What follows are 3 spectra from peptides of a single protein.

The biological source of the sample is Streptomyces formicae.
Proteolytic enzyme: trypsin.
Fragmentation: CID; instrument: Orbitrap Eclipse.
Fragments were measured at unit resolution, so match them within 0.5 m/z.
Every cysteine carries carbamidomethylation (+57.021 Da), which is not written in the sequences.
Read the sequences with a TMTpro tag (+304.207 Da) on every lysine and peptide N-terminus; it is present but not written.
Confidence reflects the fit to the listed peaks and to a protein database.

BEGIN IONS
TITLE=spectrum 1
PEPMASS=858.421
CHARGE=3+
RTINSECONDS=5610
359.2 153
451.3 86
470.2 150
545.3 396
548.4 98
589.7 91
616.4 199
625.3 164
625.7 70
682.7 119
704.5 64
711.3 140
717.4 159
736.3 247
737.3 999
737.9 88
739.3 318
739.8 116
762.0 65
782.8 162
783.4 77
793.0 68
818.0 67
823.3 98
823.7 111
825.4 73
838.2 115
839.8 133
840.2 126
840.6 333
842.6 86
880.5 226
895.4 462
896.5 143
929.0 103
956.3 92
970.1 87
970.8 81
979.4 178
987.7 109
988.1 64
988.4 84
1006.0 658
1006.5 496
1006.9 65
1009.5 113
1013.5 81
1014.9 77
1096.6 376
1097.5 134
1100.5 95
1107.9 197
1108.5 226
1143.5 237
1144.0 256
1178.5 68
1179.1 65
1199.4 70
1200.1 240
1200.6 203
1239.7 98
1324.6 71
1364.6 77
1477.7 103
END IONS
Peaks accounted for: 359.2: y3 +ALR, 545.3: y4 +W, 616.4: y5 +A, 717.4: y6 +T, 880.5: y7 +Y, 1009.5: y8 +E, 1096.6: y9 +S, 1324.6: y11 +DI, 839.8: y15²⁺, 895.4: b5, 1178.5: b8 +PDA, 1364.6: b10 +AD, 682.7: b10²⁺, 1477.7: b11 +I, 739.3: b11²⁺, 929.0: b14²⁺ +SEY, 979.4: b15²⁺ +T, 1014.9: b16²⁺ +A, 1108.5: b17²⁺ +W, 1144.0: b18²⁺ +A, 1200.1: b19²⁺ +L, 1006.0: b16-H2O²⁺, 896.5: b5+i, 1097.5: y9+i
Proposed sequence: LCTSEPDAADISEYTAWALR, probability 99%

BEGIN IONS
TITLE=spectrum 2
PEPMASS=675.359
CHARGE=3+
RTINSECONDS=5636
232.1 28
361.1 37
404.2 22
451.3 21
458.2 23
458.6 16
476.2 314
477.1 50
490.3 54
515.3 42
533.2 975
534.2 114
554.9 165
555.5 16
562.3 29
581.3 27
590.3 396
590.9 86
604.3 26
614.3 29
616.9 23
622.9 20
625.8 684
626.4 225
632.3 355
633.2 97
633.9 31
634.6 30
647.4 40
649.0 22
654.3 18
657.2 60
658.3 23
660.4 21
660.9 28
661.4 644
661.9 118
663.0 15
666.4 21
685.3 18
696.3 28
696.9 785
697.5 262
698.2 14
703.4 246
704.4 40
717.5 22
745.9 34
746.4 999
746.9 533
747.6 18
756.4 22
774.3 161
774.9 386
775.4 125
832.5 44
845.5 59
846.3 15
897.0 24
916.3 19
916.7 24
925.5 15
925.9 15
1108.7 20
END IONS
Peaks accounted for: 232.1: y2 +GR, 361.1: y3 +E, 476.2: y4 +D, 533.2: y5 +G, 632.3: y6 +V, 703.4: y7 +A, 774.3: y8 +A, 845.5: y9 +A, 404.2: b1 +V, 604.3: b3 +SL, 717.5: b4 +L, 1108.7: b7 +DFE, 554.9: b7²⁺, 590.3: b8²⁺ +A, 625.8: b9²⁺ +A, 661.4: b10²⁺ +A, 696.9: b11²⁺ +A, 746.4: b12²⁺ +V, 774.9: b13²⁺ +G, 897.0: b15²⁺ +DE, 458.2: y4-H2O, 614.3: y6-H2O, 756.4: y8-H2O, 581.3: b8-H2O²⁺, 616.9: b9-H2O²⁺, 477.1: y4+i, 534.2: y5+i, 633.2: y6+i, 704.4: y7+i, 846.3: y9+i
Proposed sequence: VSLLDFEAAAAVGDEGR, probability 99%

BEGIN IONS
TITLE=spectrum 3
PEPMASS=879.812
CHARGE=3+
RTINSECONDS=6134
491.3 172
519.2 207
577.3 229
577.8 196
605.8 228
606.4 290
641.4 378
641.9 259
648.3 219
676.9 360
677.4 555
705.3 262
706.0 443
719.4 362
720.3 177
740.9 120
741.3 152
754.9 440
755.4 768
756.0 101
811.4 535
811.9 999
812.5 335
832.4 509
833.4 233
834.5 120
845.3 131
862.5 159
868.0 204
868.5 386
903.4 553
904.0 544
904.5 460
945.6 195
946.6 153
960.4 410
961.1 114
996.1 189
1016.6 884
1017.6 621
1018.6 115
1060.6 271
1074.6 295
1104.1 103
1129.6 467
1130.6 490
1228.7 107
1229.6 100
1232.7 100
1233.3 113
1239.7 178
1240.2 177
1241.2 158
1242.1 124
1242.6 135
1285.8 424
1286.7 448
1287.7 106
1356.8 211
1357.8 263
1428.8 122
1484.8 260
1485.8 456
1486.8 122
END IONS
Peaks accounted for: 519.2: y5, 648.3: y6 +E, 719.4: y7 +A, 903.4: y9 +AL, 1129.6: y11 +LL, 1228.7: y12 +V, 1285.8: y13 +G, 1356.8: y14 +A, 1484.8: y16 +GA, 491.3: b2 +AD, 945.6: b8, 577.8: b10²⁺ +AH, 605.8: b11²⁺ +G, 641.4: b12²⁺ +A, 676.9: b13²⁺ +A, 868.0: b17²⁺, 960.4: b19²⁺ +AL, 996.1: b20²⁺ +A, 1060.6: b21²⁺ +E, 1104.1: b22²⁺ +S, 705.3: b14²⁺ or y15-H2O²⁺, 754.9: b15²⁺ or y25³⁺, 811.4: y17²⁺ or b16²⁺, 832.4: y8 or b7, 904.0: y19²⁺ or b18²⁺, 1016.6: y10 or b9, 720.3: y7+i, 1229.6: y12+i
Proposed sequence: ADGGGLGLAHGAAGVLLALAESGAER, probability 99%

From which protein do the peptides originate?
non-specific serine/threonine protein kinase (KY5_2389c, A0A291Q7F2).

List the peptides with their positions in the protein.
LCTSEPDAADISEYTAWALR (335-354), VSLLDFEAAAAVGDEGR (390-406), ADGGGLGLAHGAAGVLLALAESGAER (570-595).

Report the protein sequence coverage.
7%, that is 63 of 910 residues.